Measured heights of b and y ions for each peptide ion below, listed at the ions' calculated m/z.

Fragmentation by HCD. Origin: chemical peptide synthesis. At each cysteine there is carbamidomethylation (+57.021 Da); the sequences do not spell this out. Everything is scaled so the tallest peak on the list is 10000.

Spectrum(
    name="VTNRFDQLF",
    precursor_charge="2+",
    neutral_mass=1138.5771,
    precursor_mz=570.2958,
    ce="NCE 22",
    mass=[166.0863,201.1234,279.1703,367.1850,407.2289,431.2143,470.2378,471.2674,487.7563,520.7616,522.2559,618.3358,669.3243,733.3628,825.4254,861.4213,939.4683,974.5054,1040.5160],
    intensity=[4700,800,3101,200,300,5200,300,700,6499,200,100,600,200,1400,200,10000,1300,5601,600],
    annotation=["y1","b2","y2","b6²⁺","y3","b7²⁺","y7²⁺","b4","b8²⁺","y8²⁺","y4","b5","y5","b6","y6","b7","y7","b8","y8"]
)

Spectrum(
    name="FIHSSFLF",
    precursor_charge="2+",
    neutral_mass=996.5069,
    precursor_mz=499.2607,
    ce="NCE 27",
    mass=[166.0863,279.1703,416.7213,485.2507,572.2827,719.3511,832.4352],
    intensity=[10000,1000,300,1500,1300,4500,5098],
    annotation=["y1","y2","b7²⁺","b4","b5","b6","b7"]
)

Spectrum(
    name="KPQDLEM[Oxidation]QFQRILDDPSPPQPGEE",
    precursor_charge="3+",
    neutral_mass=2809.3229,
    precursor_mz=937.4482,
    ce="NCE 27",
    mass=[148.0604,226.1550,277.1030,334.1245,431.1772,469.2405,656.2886,709.3483,711.3672,753.3414,765.8903,822.4323,879.9458,937.4593,1029.5017,1078.0281,1126.5544,1190.5837],
    intensity=[300,200,300,400,10000,200,300,100,200,3301,300,200,500,2200,1899,100,200,1400],
    annotation=["y1","b2","y2","y3","y4","b4","y6","b11²⁺","b6","y7","b12²⁺","b13²⁺","b14²⁺","b15²⁺","b17²⁺","b18²⁺","b19²⁺","b20²⁺"]
)

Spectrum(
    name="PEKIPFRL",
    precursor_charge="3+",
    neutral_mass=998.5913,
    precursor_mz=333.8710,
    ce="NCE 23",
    mass=[227.1026,234.6445,266.6657,283.1708,288.2030,355.1976,387.2552,435.2714,451.7766,468.2816,532.3242,645.4083],
    intensity=[1200,600,6001,300,500,2000,300,3501,600,1500,10000,900],
    annotation=["b2","b4²⁺","y4²⁺","b5²⁺","y2","b3","y6²⁺","y3","y7²⁺","b4","y4","y5"]
)

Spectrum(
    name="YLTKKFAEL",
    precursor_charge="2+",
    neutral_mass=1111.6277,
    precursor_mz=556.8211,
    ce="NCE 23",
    mass=[132.1019,261.1445,277.1547,332.1816,378.2024,418.7475,426.7525,475.2895,479.2500,491.2738,506.2973,607.3450,634.3923,735.4399,781.4607,836.4876,852.4978,949.5717,981.5404],
    intensity=[600,600,5698,300,900,4099,200,3000,300,5898,300,1400,600,1600,600,10000,1801,500,800],
    annotation=["y1","y2","b2","y3","b3","y7²⁺","b7²⁺","y8²⁺","y4","b8²⁺","b4","y5","b5","y6","b6","y7","b7","y8","b8"]
)